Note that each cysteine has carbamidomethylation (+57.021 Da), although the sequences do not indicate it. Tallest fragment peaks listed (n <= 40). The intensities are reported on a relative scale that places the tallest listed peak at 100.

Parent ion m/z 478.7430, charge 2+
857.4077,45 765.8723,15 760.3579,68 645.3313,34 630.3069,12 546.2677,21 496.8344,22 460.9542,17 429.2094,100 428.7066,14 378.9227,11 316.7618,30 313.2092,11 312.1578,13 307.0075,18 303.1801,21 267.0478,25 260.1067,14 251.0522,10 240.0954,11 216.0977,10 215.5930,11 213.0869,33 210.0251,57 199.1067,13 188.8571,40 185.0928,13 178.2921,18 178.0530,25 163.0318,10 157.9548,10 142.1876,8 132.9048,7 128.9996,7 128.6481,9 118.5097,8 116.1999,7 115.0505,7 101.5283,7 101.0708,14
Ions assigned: [(303.18, "y3"), (546.27, "y5"), (645.33, "y6"), (760.36, "y7"), (857.41, "y8"), (429.21, "y8++"), (312.16, "b3"), (101.07, "imm. Q")]
Candidates:
* VPDVQDGAR (0.99)
Mods: none
Chemical formula: C39H65N13O15
Monoisotopic mass: 955.4723 Da
Precursor mass error: -0.9 ppm
Explained intensity: 38%
Bond coverage: 5 of 8
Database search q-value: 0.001

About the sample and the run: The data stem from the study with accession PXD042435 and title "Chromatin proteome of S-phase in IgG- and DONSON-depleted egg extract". The sample was taken from Xenopus laevis. Sample details: material: egg extract replicating chromatin; fraction: band 01. Digest: trypsin. Acquisition was done on Orbitrap Fusion Lumos.